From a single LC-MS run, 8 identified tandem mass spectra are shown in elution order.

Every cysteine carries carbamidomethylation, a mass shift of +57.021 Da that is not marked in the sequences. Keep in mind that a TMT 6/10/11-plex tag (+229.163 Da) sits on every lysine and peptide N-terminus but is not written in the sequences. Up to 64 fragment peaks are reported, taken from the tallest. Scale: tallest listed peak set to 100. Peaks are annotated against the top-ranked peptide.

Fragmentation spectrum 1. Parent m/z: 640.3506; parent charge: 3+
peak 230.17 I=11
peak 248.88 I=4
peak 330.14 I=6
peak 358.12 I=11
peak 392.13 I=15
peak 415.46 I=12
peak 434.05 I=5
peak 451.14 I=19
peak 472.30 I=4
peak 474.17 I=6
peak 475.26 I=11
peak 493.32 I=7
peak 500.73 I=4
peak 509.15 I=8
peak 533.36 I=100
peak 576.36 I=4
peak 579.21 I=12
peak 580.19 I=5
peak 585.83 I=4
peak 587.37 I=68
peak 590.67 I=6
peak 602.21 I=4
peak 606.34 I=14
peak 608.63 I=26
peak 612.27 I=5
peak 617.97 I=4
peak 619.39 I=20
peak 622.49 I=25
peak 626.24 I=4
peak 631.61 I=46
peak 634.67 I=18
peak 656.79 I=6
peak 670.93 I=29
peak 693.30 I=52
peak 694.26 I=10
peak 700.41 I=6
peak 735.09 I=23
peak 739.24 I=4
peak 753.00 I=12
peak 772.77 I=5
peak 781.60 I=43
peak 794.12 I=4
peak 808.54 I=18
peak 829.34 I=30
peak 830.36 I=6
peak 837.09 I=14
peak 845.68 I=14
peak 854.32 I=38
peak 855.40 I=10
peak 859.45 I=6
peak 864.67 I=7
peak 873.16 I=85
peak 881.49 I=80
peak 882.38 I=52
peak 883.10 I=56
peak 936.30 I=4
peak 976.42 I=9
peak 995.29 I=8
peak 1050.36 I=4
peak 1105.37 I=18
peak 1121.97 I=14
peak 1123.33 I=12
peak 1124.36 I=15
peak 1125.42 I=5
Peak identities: 451.14 y_3 +FER, 579.21 y_4 +Q, 533.36 y_6(2+) +KE, 753.00 y_10(2+), 781.60 y_11(2+) +G, 358.12 b_1 +Q, 415.46 b_2 +G, 739.24 b_5 +PQV, 854.32 b_6 +D, 606.34 b_7(2+) +K, 670.93 b_8(2+) +E, 735.09 b_9(2+) +Q, 808.54 b_10(2+) +F, 873.16 b_11(2+) +E, 622.49 b_4-H2O, 330.14 a_1, 634.67 p-H2O(3+), 580.19 y_4 isotope, 855.40 b_6 isotope
Rank 1: QGPQVDKEQFER
Estimated probability: 0.99
Intensity explained: 41%
Protein match: Aldehyde dehydrogenase X, mitochondrial (Aldh1b1, Q9CZS1)

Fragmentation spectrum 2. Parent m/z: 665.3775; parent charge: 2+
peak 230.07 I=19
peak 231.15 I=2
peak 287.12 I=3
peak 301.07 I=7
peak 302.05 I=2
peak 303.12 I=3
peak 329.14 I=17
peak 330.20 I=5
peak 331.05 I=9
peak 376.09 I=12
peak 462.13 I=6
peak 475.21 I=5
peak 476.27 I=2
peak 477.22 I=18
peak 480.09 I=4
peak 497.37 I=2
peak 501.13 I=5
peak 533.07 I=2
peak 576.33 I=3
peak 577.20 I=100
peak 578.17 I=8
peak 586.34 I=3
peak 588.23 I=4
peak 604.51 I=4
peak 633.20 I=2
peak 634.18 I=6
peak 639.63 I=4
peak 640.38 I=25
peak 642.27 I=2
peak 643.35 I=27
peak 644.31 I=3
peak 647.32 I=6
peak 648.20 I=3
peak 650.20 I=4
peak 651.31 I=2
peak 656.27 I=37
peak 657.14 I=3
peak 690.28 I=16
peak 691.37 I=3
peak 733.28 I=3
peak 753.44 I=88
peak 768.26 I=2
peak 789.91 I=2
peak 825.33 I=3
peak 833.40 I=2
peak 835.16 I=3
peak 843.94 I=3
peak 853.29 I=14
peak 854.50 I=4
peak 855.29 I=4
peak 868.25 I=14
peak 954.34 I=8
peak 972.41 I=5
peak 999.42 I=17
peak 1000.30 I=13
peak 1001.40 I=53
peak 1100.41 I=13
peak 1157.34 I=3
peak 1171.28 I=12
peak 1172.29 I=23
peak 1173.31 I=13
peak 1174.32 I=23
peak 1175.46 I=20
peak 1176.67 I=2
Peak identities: 376.09 y_1 +K, 477.22 y_2 +T, 640.38 y_3 +Y, 753.44 y_4 +I, 868.25 y_5 +D, 999.42 y_6 +M, 331.05 b_1 +T, 462.13 b_2 +M, 577.20 b_3 +D, 690.28 b_4 +I, 853.29 b_5 +Y, 954.34 b_6 +T, 303.12 a_1, 825.33 a_5, 656.27 p-H2O(2+), 578.17 b_3 isotope, 691.37 b_4 isotope, 1000.30 y_6 isotope
Rank 1: TMDIYTK
Estimated probability: 0.99
Intensity explained: 53%
Protein match: Sodium/glucose cotransporter 1 (Slc5a1, Q8C3K6)

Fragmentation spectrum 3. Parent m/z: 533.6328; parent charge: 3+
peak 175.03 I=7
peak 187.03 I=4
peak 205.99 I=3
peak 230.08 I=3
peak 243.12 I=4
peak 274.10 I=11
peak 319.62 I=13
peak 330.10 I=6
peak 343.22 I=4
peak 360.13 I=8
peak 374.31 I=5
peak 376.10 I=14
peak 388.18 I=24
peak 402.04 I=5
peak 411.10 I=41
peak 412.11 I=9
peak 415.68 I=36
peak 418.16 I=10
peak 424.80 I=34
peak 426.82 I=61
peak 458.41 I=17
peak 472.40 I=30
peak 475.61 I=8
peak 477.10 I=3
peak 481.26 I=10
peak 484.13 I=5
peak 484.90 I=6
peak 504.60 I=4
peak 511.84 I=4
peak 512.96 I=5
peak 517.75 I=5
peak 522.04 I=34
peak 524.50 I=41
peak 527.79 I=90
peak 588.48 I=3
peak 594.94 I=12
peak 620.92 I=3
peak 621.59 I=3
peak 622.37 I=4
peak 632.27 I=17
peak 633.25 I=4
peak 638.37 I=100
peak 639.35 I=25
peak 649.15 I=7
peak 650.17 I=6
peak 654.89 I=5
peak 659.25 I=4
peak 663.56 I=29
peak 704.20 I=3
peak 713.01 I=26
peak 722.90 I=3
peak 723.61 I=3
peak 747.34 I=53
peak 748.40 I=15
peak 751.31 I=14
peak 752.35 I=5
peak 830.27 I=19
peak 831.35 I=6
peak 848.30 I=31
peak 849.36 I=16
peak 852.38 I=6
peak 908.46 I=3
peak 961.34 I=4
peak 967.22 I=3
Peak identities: 175.03 y_1 +R, 274.10 y_2 +V, 411.10 y_3 +H, 524.50 y_4 +L, 638.37 y_5 +N, 319.62 y_5(2+), 751.31 y_6 +I, 376.10 y_6(2+), 852.38 y_7 +T, 426.82 y_7(2+), 484.13 y_8(2+) +D, 388.18 b_2 +SA, 632.27 b_4 +PF, 747.34 b_5 +D, 848.30 b_6 +T, 424.80 b_6(2+), 961.34 b_7 +I, 481.26 b_7(2+), 594.94 b_9(2+) +NL, 663.56 b_10(2+) +H, 713.01 b_11(2+) +V, 830.27 b_6-H2O, 415.68 b_6-H2O(2+), 472.40 b_7-H2O(2+), 360.13 a_2, 418.16 y_7-NH3(2+) or y_7-H2O(2+), 527.79 p-H2O(3+), 412.11 y_3 isotope, 633.25 b_4 isotope, 639.35 y_5 isotope, 748.40 b_5 isotope, 752.35 y_6 isotope, 831.35 b_6-H2O isotope, 849.36 b_6 isotope
Rank 1: SAPFDTINLHVR
Estimated probability: 0.99
Intensity explained: 83%
Protein match: Sucrase-isomaltase, intestinal (Sis, F8VQM5)

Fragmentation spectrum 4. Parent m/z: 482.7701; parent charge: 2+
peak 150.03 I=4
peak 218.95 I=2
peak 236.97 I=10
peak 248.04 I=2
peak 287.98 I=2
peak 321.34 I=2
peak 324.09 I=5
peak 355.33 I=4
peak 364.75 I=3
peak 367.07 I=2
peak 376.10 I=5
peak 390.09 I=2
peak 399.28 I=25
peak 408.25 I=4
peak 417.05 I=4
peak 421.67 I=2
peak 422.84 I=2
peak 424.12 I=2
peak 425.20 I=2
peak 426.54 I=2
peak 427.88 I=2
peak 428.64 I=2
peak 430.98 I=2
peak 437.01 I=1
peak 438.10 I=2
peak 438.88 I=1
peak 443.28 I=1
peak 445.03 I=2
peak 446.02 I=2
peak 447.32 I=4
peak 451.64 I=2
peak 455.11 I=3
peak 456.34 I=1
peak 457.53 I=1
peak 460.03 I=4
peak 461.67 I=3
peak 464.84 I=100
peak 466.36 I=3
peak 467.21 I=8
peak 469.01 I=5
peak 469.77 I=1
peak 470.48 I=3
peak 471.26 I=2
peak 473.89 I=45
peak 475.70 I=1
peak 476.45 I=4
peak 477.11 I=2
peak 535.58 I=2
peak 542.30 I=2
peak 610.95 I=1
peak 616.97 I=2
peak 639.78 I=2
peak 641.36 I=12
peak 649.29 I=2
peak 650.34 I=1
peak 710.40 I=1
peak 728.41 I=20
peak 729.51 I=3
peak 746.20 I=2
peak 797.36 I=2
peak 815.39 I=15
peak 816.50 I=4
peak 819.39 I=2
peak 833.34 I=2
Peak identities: 150.03 y_1 +M, 236.97 y_2 +S, 324.09 y_3 +S, 641.36 b_4, 728.41 b_5 +S, 815.39 b_6 +S, 797.36 b_6-H2O, 473.89 p-H2O(2+), 729.51 b_5 isotope, 816.50 b_6 isotope
Rank 1: VVNVSSM
Estimated probability: 0.95
Intensity explained: 33%

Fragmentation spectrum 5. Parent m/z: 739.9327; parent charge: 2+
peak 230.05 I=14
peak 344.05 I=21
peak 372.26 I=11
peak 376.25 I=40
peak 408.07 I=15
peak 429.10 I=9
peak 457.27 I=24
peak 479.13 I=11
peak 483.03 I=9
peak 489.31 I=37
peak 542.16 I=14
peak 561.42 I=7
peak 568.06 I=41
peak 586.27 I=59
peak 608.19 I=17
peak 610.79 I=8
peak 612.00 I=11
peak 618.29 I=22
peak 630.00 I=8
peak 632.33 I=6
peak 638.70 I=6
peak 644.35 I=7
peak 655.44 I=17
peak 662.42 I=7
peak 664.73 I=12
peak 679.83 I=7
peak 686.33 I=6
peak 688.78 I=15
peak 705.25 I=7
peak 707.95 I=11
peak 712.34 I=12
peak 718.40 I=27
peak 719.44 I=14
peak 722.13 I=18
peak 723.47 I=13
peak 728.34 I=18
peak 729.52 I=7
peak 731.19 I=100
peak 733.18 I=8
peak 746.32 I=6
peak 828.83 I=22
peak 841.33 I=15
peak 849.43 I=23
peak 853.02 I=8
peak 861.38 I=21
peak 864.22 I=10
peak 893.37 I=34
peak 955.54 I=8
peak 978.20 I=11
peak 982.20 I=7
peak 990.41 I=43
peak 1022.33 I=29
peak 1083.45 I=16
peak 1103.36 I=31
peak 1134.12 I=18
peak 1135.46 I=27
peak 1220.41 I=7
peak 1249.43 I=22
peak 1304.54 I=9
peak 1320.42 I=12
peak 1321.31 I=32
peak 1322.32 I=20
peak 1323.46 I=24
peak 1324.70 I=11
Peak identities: 376.25 y_1 +K, 489.31 y_2 +I, 618.29 y_3 +E, 746.32 y_4 +Q, 893.37 y_5 +F, 1022.33 y_6 +E, 1135.46 y_7 +L, 344.05 b_1 +N, 457.27 b_2 +L, 586.27 b_3 +E, 733.18 b_4 +F, 861.38 b_5 +Q, 990.41 b_6 +E, 1103.36 b_7 +I, 728.34 y_4-H2O, 429.10 a_2, 705.25 a_4, 568.06 y_7(2+) or b_3-H2O, 731.19 p-H2O(2+), 729.52 y_4-H2O isotope
Rank 1: NLEFQEIK
Estimated probability: 0.99
Intensity explained: 50%
Protein match: Sucrase-isomaltase, intestinal (Mgam, A0A571BF69)

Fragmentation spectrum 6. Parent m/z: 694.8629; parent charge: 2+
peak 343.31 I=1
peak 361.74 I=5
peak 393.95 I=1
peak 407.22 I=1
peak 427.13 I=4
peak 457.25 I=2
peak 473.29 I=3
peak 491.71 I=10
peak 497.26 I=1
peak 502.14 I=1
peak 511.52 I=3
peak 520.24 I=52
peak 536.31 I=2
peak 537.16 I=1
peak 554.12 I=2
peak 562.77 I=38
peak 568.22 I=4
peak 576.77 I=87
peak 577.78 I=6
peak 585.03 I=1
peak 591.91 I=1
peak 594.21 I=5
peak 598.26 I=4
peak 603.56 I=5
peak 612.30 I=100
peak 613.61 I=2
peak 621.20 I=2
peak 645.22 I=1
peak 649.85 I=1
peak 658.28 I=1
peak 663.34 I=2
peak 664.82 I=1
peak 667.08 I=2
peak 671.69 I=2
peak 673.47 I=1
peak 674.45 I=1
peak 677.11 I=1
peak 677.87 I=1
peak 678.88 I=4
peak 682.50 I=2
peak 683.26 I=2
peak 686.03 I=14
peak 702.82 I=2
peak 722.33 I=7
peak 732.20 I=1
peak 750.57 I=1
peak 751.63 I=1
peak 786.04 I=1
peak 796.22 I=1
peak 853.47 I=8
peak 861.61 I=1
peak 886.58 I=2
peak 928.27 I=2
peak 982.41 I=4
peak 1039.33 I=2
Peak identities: 536.31 y_5, 594.21 b_3 +LNH, 722.33 b_4 +Q, 853.47 b_5 +M, 982.41 b_6 +E, 491.71 b_6(2+), 1039.33 b_7 +G, 520.24 b_7(2+), 576.77 b_8(2+) +L, 612.30 b_9(2+) +A, 686.03 p-H2O(2+)
Rank 1: LNHQMEGLAF
Estimated probability: 0.99
Intensity explained: 70%
Protein match: Apolipoprotein A-IV (Apoa4, P06728)

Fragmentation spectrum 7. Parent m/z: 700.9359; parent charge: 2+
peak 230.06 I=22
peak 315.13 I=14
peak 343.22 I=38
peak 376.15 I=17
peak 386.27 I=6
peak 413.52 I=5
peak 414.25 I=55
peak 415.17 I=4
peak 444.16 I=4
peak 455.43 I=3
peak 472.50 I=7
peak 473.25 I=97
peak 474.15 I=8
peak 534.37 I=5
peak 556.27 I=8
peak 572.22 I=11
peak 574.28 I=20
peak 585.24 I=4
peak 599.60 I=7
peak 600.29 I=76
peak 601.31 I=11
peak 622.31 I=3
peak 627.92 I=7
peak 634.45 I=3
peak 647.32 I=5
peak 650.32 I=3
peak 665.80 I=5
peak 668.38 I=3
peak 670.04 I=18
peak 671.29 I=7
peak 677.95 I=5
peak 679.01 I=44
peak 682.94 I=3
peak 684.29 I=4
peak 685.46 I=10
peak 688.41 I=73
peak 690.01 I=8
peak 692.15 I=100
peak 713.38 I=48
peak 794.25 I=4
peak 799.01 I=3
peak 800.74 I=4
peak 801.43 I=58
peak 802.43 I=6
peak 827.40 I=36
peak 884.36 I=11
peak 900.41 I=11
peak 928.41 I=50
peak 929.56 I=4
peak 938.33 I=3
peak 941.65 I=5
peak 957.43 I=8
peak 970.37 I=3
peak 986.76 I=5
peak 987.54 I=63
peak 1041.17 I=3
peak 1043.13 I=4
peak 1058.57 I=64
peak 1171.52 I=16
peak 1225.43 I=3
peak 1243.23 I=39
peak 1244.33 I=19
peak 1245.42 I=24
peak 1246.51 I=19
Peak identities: 376.15 y_1 +K, 473.25 y_2 +P, 574.28 y_3 +T, 688.41 y_4 +N, 801.43 y_5 +I, 987.54 y_6 +W, 1058.57 y_7 +A, 343.22 b_1 +L, 414.25 b_2 +A, 600.29 b_3 +W, 713.38 b_4 +I, 827.40 b_5 +N, 928.41 b_6 +T, 556.27 y_3-H2O, 315.13 a_1, 386.27 a_2, 572.22 a_3, 685.46 a_4, 900.41 a_6, 692.15 p-H2O(2+), 415.17 b_2 isotope, 474.15 y_2 isotope, 601.31 b_3 isotope, 802.43 y_5 isotope, 929.56 b_6 isotope
Rank 1: LAWINTPK
Estimated probability: 0.99
Intensity explained: 72%
Protein match: Peroxiredoxin-1 (Prdx1, P35700)

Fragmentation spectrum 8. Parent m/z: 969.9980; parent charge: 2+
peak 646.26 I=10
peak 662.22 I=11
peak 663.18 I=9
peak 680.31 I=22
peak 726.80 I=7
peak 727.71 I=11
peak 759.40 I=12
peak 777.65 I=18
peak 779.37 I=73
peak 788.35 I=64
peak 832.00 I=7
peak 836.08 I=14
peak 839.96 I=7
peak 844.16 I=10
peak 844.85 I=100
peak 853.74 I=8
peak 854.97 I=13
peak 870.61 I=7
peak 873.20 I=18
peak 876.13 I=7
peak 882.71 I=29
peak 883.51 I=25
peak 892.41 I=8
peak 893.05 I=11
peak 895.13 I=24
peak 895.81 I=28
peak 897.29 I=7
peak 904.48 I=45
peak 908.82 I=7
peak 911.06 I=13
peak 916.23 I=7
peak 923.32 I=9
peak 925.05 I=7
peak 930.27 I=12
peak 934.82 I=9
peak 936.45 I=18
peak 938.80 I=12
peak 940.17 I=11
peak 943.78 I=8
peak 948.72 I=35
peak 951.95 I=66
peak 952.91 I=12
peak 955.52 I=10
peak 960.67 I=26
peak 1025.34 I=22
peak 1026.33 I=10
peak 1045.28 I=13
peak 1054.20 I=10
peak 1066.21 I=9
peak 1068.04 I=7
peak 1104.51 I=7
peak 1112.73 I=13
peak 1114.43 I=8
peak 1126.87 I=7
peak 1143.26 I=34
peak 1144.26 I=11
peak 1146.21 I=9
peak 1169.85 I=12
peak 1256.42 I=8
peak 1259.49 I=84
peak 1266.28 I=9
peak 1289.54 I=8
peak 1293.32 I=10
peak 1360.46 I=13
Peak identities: 1066.21 y_10, 1293.32 y_12 +LN, 646.26 b_4, 873.20 b_6 +LN, 930.27 b_7 +G, 1045.28 b_8 +D, 1259.49 b_10 +TI, 1360.46 b_11 +T, 960.67 p-H2O(2+)
Rank 1: SVTELNGDTITNTMTL
Estimated probability: 0.99
Intensity explained: 17%
Protein match: Fatty acid-binding protein, liver (Fabp1, P12710)

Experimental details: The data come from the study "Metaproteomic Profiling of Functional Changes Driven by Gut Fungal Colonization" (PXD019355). The specimen is from Mus musculus. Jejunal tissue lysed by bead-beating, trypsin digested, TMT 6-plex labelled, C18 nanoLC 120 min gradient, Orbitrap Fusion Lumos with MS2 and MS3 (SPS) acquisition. Conditions of this sample: material: jejunal tissue. Protein digestion was performed with trypsin. Fragmentation: CID; instrument: Orbitrap Fusion Lumos. Fragment masses are of low resolution, good to about 0.5 m/z.